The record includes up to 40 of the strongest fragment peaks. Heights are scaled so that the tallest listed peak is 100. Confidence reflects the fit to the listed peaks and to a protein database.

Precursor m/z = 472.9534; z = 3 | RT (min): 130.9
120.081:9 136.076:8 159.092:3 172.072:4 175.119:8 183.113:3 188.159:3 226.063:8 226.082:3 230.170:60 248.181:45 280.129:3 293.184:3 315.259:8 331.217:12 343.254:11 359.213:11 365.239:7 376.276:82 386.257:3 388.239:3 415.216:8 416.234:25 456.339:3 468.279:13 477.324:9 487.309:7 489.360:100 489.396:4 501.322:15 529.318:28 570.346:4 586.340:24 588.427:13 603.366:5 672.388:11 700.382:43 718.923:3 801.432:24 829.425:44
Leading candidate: (+229.16)-EGLGNEVLK(+229.16), probability 99%
Molecular formula: C57[13C]8H111N13[15N]2O19 | Calculated monoisotopic mass: 1415.8390 Da | Mass error: -0.4 ppm | Protein match: NBAS subunit of NRZ tethering complex (NBAS, A2RRP1) | Location: 2214-2222 | Organism: Homo sapiens | Precursor neutral mass: 1415.838 Da | Residues whose order the peaks leave open: none
Annotation: int(GN) = 172.072; intact tag = 230.170; a_1 = 331.217; b_1 = 359.213; y_1 = 376.276; a_2 = 388.239; b_2 = 416.234; y_2 = 489.360; b_3 = 529.318; b_4 = 586.340; y_3 = 588.427; a_5 = 672.388; b_5 = 700.382; a_6 = 801.432; b_6 = 829.425

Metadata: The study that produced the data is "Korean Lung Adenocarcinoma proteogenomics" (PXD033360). Sample source (organism): Homo sapiens. Experimental condition: material: lung tissue; clinical group: never-smoker lung adenocarcinoma without EGFR or ALK alteration; extract: tryptic peptides, high-pH reversed-phase fraction, global proteome; fraction: 9. enzyme=trypsin. Fragmentation by HCD; spectra measured on Q Exactive.